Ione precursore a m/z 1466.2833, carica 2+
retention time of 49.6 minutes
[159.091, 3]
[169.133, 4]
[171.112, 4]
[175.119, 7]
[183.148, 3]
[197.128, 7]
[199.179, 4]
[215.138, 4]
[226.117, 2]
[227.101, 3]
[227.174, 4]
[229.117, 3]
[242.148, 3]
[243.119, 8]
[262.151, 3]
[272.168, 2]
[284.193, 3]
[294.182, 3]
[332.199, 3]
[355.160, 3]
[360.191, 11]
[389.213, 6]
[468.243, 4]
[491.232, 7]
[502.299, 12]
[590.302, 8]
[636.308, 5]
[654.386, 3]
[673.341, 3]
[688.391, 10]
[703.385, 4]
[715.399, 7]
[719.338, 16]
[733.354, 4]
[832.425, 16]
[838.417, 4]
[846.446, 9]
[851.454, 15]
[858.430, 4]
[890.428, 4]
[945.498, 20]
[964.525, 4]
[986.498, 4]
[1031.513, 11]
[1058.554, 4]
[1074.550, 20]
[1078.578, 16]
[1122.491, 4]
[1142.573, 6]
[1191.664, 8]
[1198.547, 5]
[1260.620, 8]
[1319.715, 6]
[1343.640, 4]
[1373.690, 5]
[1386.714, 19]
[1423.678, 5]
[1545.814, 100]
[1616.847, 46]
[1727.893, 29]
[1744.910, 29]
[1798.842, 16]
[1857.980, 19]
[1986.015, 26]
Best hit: LLEPVYMVEIQAPEGALGGIYSVLNQK (99%)
Mods: none; Chemical formula: C134H215N31O40S; Calculated mass: 2930.5463 Da; Precursor error: +1.9 ppm; Explained intensity: 70%; Bond coverage: 16 of 26; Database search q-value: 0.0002
Interpreted peaks: 1545.81 is y15+; 1616.85 is y16+; 1744.91 is y17+; 1727.89 is y17-NH3+; 945.50 is b8+; 1074.55 is b9+; 1857.98 is y18+; 1386.71 is b12+; 719.34 is int PVYMVE; 1078.58 is y10+; 851.45 is y7+; 502.30 is y4+; 360.19 is int PVY; 688.39 is y6+; 846.45 is b7+; 1191.66 is y11+; 491.23 is int PVYM; 197.13 is int PV; 715.40 is b6+; 1319.72 is y13+; 389.21 is y3+; 227.17 is b2+; 468.24 is int PEGAL; 169.13 is int PV-CO; 964.53 is y8+; 199.18 is a2+; 171.11 is int LG; 229.12 is int VE; 227.10 is int EP; 355.16 is int APEG; 242.15 is int IQ

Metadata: The sample was obtained from Arabidopsis thaliana. The study asks how the disordered TPLATE complex subunits AtEH1 and AtEH2 drive biomolecular condensation during clathrin-mediated endocytosis in plants. Proximity labelling with AtEH1 fused to TurboID in Arabidopsis cell suspension cultures identified proximal proteins, compared against a large set of TurboID experiments with unrelated baits. PSB-D Arabidopsis cell suspension cultures expressing AtEH1-linker-TurboID; biotinylated proteins streptavidin-enriched and digested; LC-MS/MS on Q Exactive; Mascot search; enrichment scored against unrelated-bait TurboID datasets. Recorded for this sample: strain: PSB-D; material: cell suspension culture. The protein sample was treated with trypsin for digestion. Spectra were acquired on Q Exactive.